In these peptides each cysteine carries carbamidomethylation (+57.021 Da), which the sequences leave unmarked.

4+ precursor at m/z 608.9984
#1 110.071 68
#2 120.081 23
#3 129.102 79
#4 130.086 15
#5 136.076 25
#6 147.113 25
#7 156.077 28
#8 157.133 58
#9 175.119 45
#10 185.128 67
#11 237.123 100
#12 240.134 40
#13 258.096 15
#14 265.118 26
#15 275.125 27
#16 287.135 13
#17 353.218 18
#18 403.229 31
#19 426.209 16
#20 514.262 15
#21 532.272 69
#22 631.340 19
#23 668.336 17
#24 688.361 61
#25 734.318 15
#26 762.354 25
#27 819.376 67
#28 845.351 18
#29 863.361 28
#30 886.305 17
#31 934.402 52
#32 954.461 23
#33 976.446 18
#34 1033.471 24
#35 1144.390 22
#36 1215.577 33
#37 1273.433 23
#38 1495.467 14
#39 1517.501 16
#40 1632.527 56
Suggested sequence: HHDDDEHEEEEDDLGVEVER (0.99)
Modifications: none
Elemental formula: C97H141N29O45
Theoretical neutral mass: 2431.9636 Da
Error: +0.4 ppm
Backbone bonds with an ion: 11 of 19
Source protein: Aspartyl/asparaginyl beta-hydroxylase isoform X3 (LOC126911520, A0A9R0DX00)
Position in protein: 117-136
Residues whose order the peaks leave open: D3-H7, E11-D12, V18-E19
Peak assignments: 110.071 [Imm-H]; 175.119 [y(1)]; 275.125 [b(2)]; 287.135 [y(2)-NH3]; 403.229 [y(3)]; 514.262 [y(4)-H2O]; 532.272 [y(4)]; 631.340 [y(5)]; 688.361 [y(6)]; 886.305 [b(7)]; 1144.390 [b(9)]; 1273.433 [b(10)]; 1517.501 [b(12)]; 1632.527 [b(13)]

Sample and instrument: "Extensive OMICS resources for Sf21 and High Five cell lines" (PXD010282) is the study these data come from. The study covers Spodoptera frugiperda and Trichoplusia ni. Sample details: strain: Sf21; material: cells; extract: tryptic peptides, high pH reversed-phase prefractionated; method: MaxQuant Andromeda peak list, HCD FTMS. Digestion was done with trypsin. These are deconvoluted peaks, so an ion of higher charge, the precursor included, can appear at its 1+ m/z.